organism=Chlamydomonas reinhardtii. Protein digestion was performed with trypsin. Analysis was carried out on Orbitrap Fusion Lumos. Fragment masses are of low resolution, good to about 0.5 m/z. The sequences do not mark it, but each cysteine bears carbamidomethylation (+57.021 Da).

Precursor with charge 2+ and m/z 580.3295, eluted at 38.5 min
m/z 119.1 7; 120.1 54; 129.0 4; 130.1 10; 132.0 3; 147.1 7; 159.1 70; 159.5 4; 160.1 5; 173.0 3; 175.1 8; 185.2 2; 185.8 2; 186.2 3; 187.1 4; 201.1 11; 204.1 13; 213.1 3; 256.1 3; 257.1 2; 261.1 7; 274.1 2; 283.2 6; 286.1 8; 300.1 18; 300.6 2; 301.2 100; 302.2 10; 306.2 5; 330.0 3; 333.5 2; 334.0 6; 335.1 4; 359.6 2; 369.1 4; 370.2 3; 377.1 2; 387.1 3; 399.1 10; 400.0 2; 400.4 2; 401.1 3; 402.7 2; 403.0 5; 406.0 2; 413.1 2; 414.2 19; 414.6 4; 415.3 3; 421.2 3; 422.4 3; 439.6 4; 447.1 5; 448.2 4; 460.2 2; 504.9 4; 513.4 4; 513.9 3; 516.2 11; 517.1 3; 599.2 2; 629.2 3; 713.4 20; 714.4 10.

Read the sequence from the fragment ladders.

The neutral mass is 1158.644 Da for the 2+ precursor at m/z 580.3295.

The y ions, taken from the C-terminus, build up from water plus a proton (19.018):
y1 147.1: +128.1 = K/Q
y2 204.1: +57.0 = G
y3 301.2: +97.1 = P
y4 414.2: +113.0 = L/I
y5 513.4: +99.2 = V
y7 713.4: +200.0 = perhaps A + E, or L/I + S, or T + V (order unknown)
Gap from the last y ion to MH+: 446.3 = a gap, not read here

b ions read from the N-terminal end; the starting point is a proton (1.007):
b2 261.1: +260.1 = perhaps E + M, or F + L/I, or L/I + M(+15.99), or P + Y (order unknown)
b3 447.1: +186.0 = W

Together the steps give [gap 260.1]W[gap 200.0]VLPG(K/Q), with each open stretch written as its mass. L = Leu or Ile.

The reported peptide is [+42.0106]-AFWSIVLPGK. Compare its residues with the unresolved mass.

- [+42.0106]-AF: calculated 260.116, observed 260.1
- SI: calculated 200.116, observed 200.0
Peptide mass: 1158.644 Da (calculated).

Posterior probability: 0.99
Assignments: Imm-F = 120.1, y(1)-NH3 = 130.1, y(1) = 147.1, Imm-W = 159.1, y(2)-NH3 = 187.1, y(2) = 204.1, b(2) = 261.1, y(3)-H2O = 283.2, y(3) = 301.2, y(4) = 414.2, b(3) = 447.1, y(5) = 513.4, b(4)-H2O = 516.2, b(4)-H2O 13C = 517.1, b(5)-H2O = 629.2, y(7) = 713.4, y(7) 13C = 714.4